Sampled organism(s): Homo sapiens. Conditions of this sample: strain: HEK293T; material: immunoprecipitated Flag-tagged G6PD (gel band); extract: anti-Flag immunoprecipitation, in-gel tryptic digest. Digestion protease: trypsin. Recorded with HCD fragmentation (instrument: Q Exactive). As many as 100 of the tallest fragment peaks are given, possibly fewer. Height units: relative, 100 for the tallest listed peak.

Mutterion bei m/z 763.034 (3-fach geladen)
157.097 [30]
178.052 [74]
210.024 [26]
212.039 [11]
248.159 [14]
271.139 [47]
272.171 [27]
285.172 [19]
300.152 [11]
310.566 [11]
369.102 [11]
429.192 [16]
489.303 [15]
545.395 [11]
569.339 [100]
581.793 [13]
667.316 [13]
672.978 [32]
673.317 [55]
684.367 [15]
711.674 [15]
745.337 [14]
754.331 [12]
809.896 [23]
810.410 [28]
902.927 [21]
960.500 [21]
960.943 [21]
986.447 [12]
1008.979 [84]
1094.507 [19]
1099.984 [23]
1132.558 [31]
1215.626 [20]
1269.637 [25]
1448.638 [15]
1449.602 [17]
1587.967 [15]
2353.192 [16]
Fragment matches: 272.171 [y2 +PR] | 569.339 [y5 +PTV] | 285.172 [y5++] | 684.367 [y6 +D] | 1132.558 [y10] | 809.896 [y15++] | 902.927 [y17++ +GE] | 1008.979 [y19++ +PD] | 1094.507 [y21++ +GN] | 157.097 [b2 +VG] | 271.139 [b3 +N]
Proposed peptide: VGNPDGEGEATKGYLDDPTVPR, 90%
PTMs: none | Chemical formula: C97H151N27O37 | Explained intensity: 42% | Bond coverage: 9 of 21 | Protein match: Glucose-6-phosphate 1-dehydrogenase (G6PD, P11413) | Species: Homo sapiens | Neutral mass: 2286.080 Da | Order taken from the database: P4-D5, G6-E7, G8-K12, G13-D16, P18-V20, P21-R22